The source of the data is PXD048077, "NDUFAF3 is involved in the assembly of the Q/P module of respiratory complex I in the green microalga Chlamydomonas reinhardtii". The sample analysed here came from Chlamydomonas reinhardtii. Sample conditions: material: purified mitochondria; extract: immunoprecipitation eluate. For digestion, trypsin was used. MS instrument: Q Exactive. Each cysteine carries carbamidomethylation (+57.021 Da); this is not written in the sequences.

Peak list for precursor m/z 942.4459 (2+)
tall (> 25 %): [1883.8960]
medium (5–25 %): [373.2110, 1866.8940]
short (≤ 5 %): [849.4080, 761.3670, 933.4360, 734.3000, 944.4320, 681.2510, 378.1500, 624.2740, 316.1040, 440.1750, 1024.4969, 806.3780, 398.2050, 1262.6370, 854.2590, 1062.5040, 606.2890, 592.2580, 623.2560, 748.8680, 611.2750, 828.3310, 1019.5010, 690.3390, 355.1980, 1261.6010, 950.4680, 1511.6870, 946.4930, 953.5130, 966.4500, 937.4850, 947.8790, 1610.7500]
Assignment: SVSDFSELTDKNSTPEK
Confidence: 0.90
Runners-up: -
PTMs: none | Formula: C79H126N20O33 | Backbone bonds with an ion: 6 of 16 | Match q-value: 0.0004 | Source protein: Large ribosomal subunit protein uL2c (rpl2, Q8HTL2) | Residues whose order the peaks leave open: S1-V2, D4-S6, E7-L8, D10-T14, P15-K17
Fragment matches:
y3: 373.2110
y9: 1019.5010
y14: 1610.7500
y15 2+: 849.4080
b6: 623.2560
b9: 966.4500
b14: 1511.6870
y3-H2O: 355.1980
b7-H2O: 734.3000
precursor-H2O 2+: 933.4360
precursor: 1883.8960